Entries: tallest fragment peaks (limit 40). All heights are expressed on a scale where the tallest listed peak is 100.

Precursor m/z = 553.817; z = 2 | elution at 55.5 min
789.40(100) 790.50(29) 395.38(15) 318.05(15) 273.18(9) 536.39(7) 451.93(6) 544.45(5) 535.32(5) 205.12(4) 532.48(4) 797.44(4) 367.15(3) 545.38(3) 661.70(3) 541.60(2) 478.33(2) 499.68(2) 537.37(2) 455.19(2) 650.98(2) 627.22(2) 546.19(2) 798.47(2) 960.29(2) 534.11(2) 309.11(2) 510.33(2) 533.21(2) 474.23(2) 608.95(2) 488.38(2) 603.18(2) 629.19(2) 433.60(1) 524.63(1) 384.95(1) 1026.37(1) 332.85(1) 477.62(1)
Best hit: FGIPVDAFLK (90%)
PTMs: none; Elemental formula: C55H83N11O13; Theoretical neutral mass: 1105.6172 Da; Explained intensity: 67%; Bond coverage: 3 of 9; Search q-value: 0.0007; Stretches of unproven order: F1-G2, P4-D6, A7-K10
Peaks accounted for:
205.12  b2
318.05  b3
395.38  y7 2+
451.93  y8 2+
478.33  y4
789.40  y7
790.50  y7 13C

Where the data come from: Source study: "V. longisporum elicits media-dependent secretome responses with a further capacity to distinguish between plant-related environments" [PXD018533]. This one is from Verticillium longisporum. Recorded for this sample: strain: Vl43; material: culture supernatant (exoproteome); medium: simulated xylem medium; time: 4 days in test medium after 4 days pre-culture. For digestion, trypsin was used. Instrument: LTQ Orbitrap Velos (fragmentation by CID). The fragment scans are low resolution (about ±0.5 m/z).